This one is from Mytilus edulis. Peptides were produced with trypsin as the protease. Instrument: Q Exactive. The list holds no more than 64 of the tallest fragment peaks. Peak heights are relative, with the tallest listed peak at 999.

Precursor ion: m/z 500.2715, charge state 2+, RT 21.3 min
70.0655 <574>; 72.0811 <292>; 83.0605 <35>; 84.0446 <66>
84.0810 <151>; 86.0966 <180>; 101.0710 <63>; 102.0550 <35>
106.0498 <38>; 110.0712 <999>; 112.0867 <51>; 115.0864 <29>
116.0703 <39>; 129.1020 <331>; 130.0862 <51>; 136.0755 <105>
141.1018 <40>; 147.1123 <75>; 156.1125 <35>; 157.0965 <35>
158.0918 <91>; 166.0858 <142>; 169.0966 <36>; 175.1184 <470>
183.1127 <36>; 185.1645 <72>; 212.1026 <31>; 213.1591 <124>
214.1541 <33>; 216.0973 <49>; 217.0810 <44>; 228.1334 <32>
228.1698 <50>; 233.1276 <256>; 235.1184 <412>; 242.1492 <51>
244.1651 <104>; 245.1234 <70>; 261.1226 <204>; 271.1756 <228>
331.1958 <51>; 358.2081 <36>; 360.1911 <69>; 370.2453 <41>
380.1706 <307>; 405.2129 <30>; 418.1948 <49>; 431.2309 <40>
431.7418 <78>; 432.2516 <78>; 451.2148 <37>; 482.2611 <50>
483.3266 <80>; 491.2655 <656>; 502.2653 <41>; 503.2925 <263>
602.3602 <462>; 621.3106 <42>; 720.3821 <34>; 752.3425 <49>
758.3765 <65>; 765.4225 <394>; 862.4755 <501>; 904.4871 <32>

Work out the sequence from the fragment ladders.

The precursor appears at m/z 500.2715 with charge 2+; its neutral mass is 998.528 Da.

y-ion series, C-terminus onward, starting at 19.018 (water plus a proton):
y1 175.1184: +156.1006 = R
y ion 432.2516: +257.1332 = possibly A + W, or E + K, or R + T
y ion 503.2925: +71.0409 = A
y ion 602.3602: +99.0677 = V
y ion 765.4225: +163.0623 = Y
y ion 862.4755: +97.0530 = P
MH+ - last y ion: 137.06 = H

Together the steps give HPYVA[257.1332]R, with each open stretch written as its mass.

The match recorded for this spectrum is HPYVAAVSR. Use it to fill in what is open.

257.1332 = AVS (calculated 257.138)
Calculated mass 998.530 Da; observed 998.528 Da.

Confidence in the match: secure
Identified fragments: 70.0655 -> immonium P | 72.0811 -> immonium V | 110.0712 -> immonium H | 112.0867 -> immonium R-NH3 | 136.0755 -> immonium Y | 158.0918 -> y1-NH3+ | 175.1184 -> y1+ | 233.1276 -> PY-CO internal | 235.1184 -> b2+ | 242.1492 -> VAA internal | 245.1234 -> y2-NH3+ | 261.1226 -> PY internal | 360.1911 -> PYV internal | 380.1706 -> b3-H2O+ | 405.2129 -> YVAA internal | 431.2309 -> PYVA internal | 431.7418 -> y8++ | 432.2516 -> y4+ | 491.2655 -> parent-H2O++ | 502.2653 -> PYVAA internal | 503.2925 -> y5+ | 602.3602 -> y6+ | 621.3106 -> b6-H2O+ | 720.3821 -> b7-H2O+ | 765.4225 -> y7+ | 862.4755 -> y8+